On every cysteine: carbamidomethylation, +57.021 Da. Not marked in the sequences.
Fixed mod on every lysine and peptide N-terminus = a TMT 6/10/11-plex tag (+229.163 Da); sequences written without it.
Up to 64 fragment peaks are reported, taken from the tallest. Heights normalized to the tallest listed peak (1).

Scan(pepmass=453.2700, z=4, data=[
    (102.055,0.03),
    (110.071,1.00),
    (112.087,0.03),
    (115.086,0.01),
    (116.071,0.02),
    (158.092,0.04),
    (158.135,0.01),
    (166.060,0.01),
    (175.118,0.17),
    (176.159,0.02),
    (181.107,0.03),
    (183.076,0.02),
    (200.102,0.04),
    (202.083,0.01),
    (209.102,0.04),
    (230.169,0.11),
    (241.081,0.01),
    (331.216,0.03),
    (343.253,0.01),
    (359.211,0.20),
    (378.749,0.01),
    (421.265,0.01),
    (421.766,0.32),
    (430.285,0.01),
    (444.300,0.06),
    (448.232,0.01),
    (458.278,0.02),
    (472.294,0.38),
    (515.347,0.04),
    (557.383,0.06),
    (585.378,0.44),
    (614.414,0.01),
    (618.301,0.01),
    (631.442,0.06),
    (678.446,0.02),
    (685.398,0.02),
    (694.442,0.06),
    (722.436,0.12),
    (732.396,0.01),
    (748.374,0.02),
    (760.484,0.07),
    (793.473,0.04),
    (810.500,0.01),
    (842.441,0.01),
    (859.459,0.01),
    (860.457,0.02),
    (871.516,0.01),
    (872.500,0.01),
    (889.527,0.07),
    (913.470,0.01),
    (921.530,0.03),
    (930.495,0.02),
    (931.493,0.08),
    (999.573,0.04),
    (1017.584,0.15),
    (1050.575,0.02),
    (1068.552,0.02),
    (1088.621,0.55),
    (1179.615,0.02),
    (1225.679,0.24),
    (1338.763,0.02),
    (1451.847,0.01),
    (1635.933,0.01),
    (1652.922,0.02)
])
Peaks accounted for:
  102.055 Imm-E
  110.071 Imm-H
  112.087 Imm-R-NH3
  158.092 y(1)-NH3
  175.118 y(1)
  181.107 internal HA-CO
  200.102 internal AQ
  209.102 internal HA
  230.169 intact tag
  331.216 a(1)
  359.211 b(1)
  444.300 a(2)
  472.294 b(2)
  515.347 y(2)-NH3
  557.383 a(3)
  585.378 b(3)
  614.414 y(3)-NH3
  631.442 y(3)
  694.442 a(4)
  722.436 b(4)
  760.484 y(4)
  793.473 b(5)
  871.516 y(5)-H2O
  872.500 y(5)-NH3
  889.527 y(5)
  921.530 b(6)
  999.573 y(6)-H2O
  1017.584 y(6)
  1050.575 b(7)
  1088.621 y(7)
  1179.615 b(8)
  1225.679 y(8)
  1338.763 y(9)
  1451.847 y(10)
  1635.933 b(10)
Sequence: ELLHAQEEVKR (confident, 99%)
Elemental formula: C74[13C]8H138N20[15N]2O23 | Mass error: -0.3 ppm | Matched intensity: 84% | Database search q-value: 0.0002 | Neutral mass: 1809.051 Da

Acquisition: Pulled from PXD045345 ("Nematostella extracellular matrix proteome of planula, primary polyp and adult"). Species: Nematostella vectensis. Enzyme used for proteolysis: trypsin. The instrument was Q Exactive.